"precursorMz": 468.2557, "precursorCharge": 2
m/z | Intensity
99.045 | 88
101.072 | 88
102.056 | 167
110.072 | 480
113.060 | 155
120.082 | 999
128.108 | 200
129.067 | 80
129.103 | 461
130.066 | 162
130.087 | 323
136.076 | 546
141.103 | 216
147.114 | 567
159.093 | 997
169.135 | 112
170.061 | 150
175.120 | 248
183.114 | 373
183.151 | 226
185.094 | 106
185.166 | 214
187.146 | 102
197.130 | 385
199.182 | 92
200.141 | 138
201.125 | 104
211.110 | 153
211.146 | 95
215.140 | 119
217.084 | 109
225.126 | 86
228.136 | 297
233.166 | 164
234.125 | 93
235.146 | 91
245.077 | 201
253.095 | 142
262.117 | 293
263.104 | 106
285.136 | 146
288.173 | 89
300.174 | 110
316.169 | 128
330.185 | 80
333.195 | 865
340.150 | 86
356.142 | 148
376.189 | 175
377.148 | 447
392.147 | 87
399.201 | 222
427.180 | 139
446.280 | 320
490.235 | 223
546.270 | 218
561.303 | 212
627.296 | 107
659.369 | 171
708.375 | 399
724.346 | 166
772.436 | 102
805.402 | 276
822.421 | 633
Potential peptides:
#1 INFDLWK	very strong
Modifications: none; Molecular formula: C46H66N10O11; Error: +6.0 ppm; Intensity explained: 51%; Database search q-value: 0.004; Taxon: Bombyx mori; Neutral mass: 934.497 Da; Order taken from the database: none
Peak identities:
imm. F: 120.082
y1-H2O+: 129.103
y1-NH3+: 130.087
y1+: 147.114
imm. W: 159.093
a2+: 200.141
b2-NH3+: 211.110
b2+: 228.136
FD internal: 263.104
LW internal: 300.174
y2-NH3+: 316.169
y2+: 333.195
FDL internal: 376.189
NFD internal: 377.148
y3+: 446.280
b4+: 490.235
y4+: 561.303
y5+: 708.375
y6-NH3+: 805.402
y6+: 822.421

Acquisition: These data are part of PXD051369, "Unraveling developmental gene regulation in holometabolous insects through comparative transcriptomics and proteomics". The sample is from Bombyx mori. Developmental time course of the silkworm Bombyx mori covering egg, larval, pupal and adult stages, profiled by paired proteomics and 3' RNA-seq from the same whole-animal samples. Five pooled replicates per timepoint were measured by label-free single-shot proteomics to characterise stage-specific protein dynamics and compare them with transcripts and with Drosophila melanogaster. Experimental condition: material: whole animal; time: egg, freshly laid (white); stage: egg. Proteins were subjected to digestion with trypsin. Tandem mass spectra were obtained on Orbitrap Exploris 480 by means of HCD fragmentation.